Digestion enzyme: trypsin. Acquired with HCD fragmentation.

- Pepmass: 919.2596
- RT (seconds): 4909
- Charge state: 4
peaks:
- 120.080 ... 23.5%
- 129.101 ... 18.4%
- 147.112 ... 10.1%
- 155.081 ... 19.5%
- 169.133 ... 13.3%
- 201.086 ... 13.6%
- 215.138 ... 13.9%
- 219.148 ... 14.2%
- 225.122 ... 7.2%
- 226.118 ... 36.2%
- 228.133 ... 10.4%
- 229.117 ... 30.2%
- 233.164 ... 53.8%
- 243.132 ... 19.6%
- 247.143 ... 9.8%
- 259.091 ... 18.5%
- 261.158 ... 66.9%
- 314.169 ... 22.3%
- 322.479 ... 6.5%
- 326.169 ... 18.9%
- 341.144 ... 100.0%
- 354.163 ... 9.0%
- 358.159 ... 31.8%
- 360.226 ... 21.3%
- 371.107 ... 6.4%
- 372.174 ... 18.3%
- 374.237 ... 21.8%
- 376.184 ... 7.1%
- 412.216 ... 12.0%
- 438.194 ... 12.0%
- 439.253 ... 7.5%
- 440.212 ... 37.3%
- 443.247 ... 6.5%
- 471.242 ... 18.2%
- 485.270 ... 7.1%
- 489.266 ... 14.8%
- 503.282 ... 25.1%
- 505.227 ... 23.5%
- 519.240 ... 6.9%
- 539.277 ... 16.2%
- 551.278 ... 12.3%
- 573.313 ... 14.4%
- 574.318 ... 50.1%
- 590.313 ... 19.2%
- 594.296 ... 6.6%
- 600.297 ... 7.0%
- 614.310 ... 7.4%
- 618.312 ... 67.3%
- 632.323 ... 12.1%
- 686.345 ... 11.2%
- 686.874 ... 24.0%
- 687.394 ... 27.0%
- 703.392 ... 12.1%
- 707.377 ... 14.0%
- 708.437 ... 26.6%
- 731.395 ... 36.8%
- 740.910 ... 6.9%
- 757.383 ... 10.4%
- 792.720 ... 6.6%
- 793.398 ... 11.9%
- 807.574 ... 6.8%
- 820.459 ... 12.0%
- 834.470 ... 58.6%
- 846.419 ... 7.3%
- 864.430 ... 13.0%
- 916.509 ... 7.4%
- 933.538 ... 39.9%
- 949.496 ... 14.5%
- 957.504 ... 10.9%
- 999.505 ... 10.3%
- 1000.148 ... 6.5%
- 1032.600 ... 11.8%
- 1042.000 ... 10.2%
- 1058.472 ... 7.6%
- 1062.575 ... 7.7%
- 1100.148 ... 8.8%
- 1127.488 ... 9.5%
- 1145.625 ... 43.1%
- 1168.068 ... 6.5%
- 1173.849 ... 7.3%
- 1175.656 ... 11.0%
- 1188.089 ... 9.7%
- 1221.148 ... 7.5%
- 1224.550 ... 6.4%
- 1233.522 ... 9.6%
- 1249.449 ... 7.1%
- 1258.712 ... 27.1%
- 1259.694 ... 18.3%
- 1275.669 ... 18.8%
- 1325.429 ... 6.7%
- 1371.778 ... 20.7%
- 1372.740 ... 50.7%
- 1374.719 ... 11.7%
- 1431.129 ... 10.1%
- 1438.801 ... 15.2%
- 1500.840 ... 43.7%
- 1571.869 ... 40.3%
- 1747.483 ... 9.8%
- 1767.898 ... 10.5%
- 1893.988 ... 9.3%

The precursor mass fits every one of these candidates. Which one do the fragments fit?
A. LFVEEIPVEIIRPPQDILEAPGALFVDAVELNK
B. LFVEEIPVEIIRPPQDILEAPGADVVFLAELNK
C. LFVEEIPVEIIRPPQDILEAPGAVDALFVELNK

Select B (LFVEEIPVEIIRPPQDILEAPGADVVFLAELNK).

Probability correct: 98%
Fragment annotation: internal PQD at 341.144, b5 at 618.312, b2 at 261.158, y7 at 834.470, a2 at 233.164, y13 at 1372.740, y5 at 574.318, y8 at 933.538, internal PGADV at 440.212, b6 at 731.395, internal APG at 226.118, internal VEE at 358.159, y6 at 687.394, internal PVEIIR at 708.437, y4 at 503.282, y13^2+ at 686.874, immonium F at 120.080, internal FVEE at 505.227, internal LEA at 314.169, y3 at 374.237, b3 at 360.226, a5 at 590.313, internal PVE at 326.169, y12 at 1275.669, y1-18 at 129.101, internal EEI at 372.174, internal VEEI at 471.242, internal PGADVV at 539.277, b12 at 1438.801, b4 at 489.266, internal PPQDI at 551.278, internal PPQD at 438.194, y9 at 1032.600, y18^2+ at 957.504, y1 at 147.112, internal EEI-18 at 354.163, y29^3+ at 1062.575, internal EIPV at 439.253, y25^3+ at 916.509, y4-18 at 485.270, internal FVE at 376.184, b5-18 at 600.297